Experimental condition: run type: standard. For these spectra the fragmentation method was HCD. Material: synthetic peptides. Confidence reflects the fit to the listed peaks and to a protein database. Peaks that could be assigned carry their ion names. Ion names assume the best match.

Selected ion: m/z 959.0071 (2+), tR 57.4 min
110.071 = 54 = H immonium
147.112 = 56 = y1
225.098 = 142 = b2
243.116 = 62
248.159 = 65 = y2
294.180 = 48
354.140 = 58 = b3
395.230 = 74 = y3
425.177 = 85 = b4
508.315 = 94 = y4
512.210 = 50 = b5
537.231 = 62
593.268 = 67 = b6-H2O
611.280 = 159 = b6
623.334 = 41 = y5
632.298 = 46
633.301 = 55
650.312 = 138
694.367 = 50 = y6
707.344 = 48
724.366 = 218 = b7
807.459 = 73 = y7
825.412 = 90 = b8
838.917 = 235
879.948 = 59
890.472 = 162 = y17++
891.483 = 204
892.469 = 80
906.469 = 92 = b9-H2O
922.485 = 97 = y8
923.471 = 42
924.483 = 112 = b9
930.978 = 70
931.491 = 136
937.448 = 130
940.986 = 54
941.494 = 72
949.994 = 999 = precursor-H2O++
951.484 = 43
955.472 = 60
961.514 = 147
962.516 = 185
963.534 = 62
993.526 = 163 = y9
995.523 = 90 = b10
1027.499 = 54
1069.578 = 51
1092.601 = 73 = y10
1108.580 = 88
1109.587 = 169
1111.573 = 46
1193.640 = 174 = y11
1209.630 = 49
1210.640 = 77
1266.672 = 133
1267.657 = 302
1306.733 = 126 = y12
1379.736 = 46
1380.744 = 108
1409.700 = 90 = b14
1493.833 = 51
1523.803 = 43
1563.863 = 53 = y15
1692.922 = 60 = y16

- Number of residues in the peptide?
  18 residues in total.

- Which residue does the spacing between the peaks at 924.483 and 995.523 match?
  Between the peaks lies a gap of 71.040, matching alanine (A), for which the residue mass is 71.037.

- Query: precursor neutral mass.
  Neutral mass: 1916.000 Da; formula: (m/z − 1.00728) × 2.

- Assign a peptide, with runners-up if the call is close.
  HSEASVLTVADLADLFTK
Assignment confidence: firm, 99%

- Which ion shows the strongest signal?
  The peak at m/z 949.994 belongs to precursor-H2O++, i.e. the whole peptide after loss of water.

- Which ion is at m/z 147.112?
  The ion observed at m/z 147.112 is y1. It represents the last residue (K), charge 1+.